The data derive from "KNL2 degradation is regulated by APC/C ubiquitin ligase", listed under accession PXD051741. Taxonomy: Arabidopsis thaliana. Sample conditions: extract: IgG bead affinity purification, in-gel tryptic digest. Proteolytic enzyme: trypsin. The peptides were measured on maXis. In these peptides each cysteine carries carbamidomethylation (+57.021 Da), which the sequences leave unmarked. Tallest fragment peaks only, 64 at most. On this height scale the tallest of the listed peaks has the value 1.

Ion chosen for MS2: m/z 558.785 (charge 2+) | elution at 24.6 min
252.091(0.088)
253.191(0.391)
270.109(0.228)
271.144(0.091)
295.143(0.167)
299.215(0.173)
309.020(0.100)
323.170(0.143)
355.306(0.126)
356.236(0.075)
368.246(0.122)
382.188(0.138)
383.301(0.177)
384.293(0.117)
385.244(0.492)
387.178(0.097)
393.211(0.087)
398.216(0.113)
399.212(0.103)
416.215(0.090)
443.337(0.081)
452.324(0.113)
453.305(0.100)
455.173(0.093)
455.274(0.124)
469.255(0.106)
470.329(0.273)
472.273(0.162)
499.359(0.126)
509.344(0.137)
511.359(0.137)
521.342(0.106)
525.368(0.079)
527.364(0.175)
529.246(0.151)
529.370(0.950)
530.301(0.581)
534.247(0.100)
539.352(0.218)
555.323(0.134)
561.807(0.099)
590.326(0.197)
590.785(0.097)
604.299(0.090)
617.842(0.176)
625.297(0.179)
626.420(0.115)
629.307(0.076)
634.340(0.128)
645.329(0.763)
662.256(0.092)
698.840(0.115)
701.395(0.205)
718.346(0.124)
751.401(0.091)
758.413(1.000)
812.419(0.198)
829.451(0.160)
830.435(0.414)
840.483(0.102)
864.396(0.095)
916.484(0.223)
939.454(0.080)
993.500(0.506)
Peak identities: 270.109 b3-H2O, 323.170 y5++, 399.212 y3-H2O, 530.301 y4, 645.329 y5, 758.413 y6, 812.419 y7-NH3, 829.451 y7, 916.484 y8
Peptide call: EASALDLQNR
How sure: 0.99
Backbone bonds with an ion: 5 of 9
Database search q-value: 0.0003
Observed mass: 1115.555 Da